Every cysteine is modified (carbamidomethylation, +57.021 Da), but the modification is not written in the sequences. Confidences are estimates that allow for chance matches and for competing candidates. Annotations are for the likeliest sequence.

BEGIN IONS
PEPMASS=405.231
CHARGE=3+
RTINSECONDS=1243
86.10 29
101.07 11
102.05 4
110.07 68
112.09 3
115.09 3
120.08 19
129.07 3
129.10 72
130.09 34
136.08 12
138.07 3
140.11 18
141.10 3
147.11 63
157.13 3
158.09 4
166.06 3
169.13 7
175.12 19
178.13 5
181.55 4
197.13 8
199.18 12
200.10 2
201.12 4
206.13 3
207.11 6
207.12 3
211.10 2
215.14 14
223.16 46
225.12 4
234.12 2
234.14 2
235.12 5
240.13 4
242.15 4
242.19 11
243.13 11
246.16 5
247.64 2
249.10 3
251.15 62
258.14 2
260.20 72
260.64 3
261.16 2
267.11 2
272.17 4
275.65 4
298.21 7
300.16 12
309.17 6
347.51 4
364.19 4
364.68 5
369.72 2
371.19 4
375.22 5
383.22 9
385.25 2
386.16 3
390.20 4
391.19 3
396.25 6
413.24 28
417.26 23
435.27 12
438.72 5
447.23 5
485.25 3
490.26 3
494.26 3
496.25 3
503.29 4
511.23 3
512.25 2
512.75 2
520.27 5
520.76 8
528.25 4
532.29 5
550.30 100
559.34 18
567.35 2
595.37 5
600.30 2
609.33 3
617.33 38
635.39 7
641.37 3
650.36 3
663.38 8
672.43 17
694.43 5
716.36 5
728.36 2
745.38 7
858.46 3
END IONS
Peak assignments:
ion	m/z
y1 +R	175.12
y2 +A	246.16
y3 +H	383.22
y4 +H	520.27
y4^2	260.64
y5 +P	617.33
y5^2	309.17
y6 +Q	745.38
y7 +I	858.46
y8^2 +E	494.26
y1-17	158.09
y5-17	600.30
y6-17	728.36
y6-17^2	364.68
y8-18^2	485.25
a2	199.18
internal-EIQ	371.19
L/I immonium	86.10
Q immonium	101.07
E immonium	102.05
H immonium	110.07
R-17 immonium	112.09
Possible sequences: {"ILEIQPHHAR": "99%"}
Mods: none | Chemical formula: C54H88N18O14 | Calculated mass: 1212.6727 Da | Intensity explained: 22% | Backbone bonds with an ion: 8 of 9 | From protein: GPI ethanolamine phosphate transferase 3, catalytic subunit (PIGO, Q8TEQ8) | Species: Homo sapiens | Neutral mass: 1212.671 Da | Order not shown by the fragments: none

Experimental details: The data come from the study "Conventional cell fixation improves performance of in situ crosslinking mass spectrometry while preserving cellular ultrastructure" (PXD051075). The study covers Escherichia coli and Homo sapiens. The digesting enzyme was trypsin. Instrument: Orbitrap Eclipse, HCD.